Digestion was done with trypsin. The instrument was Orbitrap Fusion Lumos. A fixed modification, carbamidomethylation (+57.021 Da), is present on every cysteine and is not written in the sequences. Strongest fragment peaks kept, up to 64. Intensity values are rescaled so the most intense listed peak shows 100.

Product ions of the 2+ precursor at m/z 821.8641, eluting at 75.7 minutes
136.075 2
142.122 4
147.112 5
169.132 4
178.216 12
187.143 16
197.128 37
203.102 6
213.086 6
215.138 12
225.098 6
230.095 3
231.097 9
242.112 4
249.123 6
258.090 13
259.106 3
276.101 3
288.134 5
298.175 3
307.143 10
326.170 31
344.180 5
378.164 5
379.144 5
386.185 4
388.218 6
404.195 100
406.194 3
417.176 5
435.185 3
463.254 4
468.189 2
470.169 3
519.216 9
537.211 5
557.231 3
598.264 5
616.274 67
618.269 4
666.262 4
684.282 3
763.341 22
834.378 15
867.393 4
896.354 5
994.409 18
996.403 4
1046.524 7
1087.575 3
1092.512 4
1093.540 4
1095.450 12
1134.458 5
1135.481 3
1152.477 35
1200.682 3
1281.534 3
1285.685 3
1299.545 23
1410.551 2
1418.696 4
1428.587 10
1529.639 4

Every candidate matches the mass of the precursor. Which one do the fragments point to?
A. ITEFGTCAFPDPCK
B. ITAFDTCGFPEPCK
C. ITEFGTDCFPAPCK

A, which is ITEFGTCAFPDPCK. Looking at matched b and y ions, we get 15 for A, 9 for B and 11 for C.

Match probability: 99%
Fragment ions:
- y1, 147.11
- y2, 307.14
- y3, 404.20
- y4, 519.22
- y5, 616.27
- y6, 763.34
- y7, 834.38
- y8, 994.41
- y9, 1095.45
- y10, 1152.48
- y11, 1299.55
- y12, 1428.59
- y13, 1529.64
- b2, 215.14
- b3, 344.18
- y3-H2O, 386.19
- y5-H2O, 598.26
- y10-H2O, 1134.46
- y11-H2O, 1281.53
- b2-H2O, 197.13
- b3-H2O, 326.17
- a2, 187.14
- int(TE-CO), 203.10
- int(PD), 213.09
- int(PC-CO), 230.10
- int(TE), 231.10
- int(PC), 258.09
- int(TEF), 378.16
- int(CAF), 379.14
- int(TEFG), 435.19
- int(PDPC), 470.17